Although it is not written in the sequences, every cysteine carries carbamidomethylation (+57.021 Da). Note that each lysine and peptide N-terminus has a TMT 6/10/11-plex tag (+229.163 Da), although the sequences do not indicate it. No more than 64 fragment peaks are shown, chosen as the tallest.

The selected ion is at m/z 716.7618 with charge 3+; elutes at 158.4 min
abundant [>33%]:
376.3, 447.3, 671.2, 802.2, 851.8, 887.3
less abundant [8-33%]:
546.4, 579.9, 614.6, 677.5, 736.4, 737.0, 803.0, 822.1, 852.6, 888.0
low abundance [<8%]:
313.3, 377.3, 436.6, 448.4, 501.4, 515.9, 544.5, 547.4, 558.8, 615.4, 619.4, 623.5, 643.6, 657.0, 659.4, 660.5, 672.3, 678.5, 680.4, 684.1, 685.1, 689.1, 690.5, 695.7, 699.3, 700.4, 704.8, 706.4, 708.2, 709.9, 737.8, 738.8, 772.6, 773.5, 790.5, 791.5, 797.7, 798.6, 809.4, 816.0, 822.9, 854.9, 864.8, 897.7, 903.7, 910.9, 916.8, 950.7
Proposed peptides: {"FMPAGLIAGASLLMVAK": "almost certain, 99%"}
Modifications: only the fixed ones
Elemental formula: C94[13C]8H172N20[15N]2O23S2
Calculated monoisotopic mass: 2147.2616 Da
Precursor mass error: +0.9 ppm
Share of listed intensity explained: 64%
Bonds covered: 6 of 16
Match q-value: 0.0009
Fragment ions: {"376.3": "y1", "447.3": "y2", "448.4": "y2 M+1", "546.4": "y3", "547.4": "y3 M+1", "579.9": "b10++", "614.6": "b11-H2O++", "671.2": "b12-H2O++", "677.5": "y4", "678.5": "y4 M+1", "736.4": "b13++", "790.5": "y5", "791.5": "y5 M+1", "802.2": "b14++", "851.8": "b15++", "887.3": "b16++"}

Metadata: Sample source (organism): Homo sapiens. Proteins were subjected to digestion with trypsin. Instrument: Orbitrap Fusion Lumos (fragmentation by CID). Fragments were measured at unit resolution, so match them within 0.5 m/z.